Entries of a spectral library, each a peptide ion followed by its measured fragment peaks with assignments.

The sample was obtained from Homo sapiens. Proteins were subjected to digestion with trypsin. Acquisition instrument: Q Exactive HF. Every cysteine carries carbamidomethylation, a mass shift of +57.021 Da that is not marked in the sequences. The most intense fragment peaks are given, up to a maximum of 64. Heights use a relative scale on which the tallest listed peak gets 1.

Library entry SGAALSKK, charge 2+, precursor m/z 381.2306
129.102   1.000 "y1-H2O"
145.061   0.328 "b2"
414.229   0.267
546.364   0.242 "y5"
175.120   0.214
486.266   0.201
130.087   0.199 "y1-NH3"
147.113   0.192 "y1"
216.099   0.184 "b3"
471.742   0.181
136.076   0.176
216.134   0.168
198.087   0.150 "b3-H2O"
117.066   0.141 "a2"
475.322   0.138 "y4"
377.197   0.124
617.394   0.120 "y6"
674.415   0.120 "y7"
362.238   0.117 "y3"
110.071   0.117
181.061   0.109
372.206   0.101
458.272   0.092
615.312   0.062
171.076   0.060
614.327   0.059
337.713   0.056 "y7(2+)"
208.301   0.053
224.103   0.049
115.087   0.049
227.113   0.047
287.133   0.045 "b4"
101.071   0.045
143.081   0.044
563.264   0.042
275.207   0.041 "y2"
158.092   0.039
111.056   0.038
309.201   0.038 "y6(2+)"
632.338   0.036
120.080   0.033
200.102   0.033 "GAA internal"
187.107   0.033
102.056   0.032
244.139   0.031
208.322   0.030
103.067   0.028
112.087   0.028
153.066   0.028
127.922   0.027
313.808   0.026
327.651   0.026
372.158   0.025
299.544   0.024
Confidence: 0.99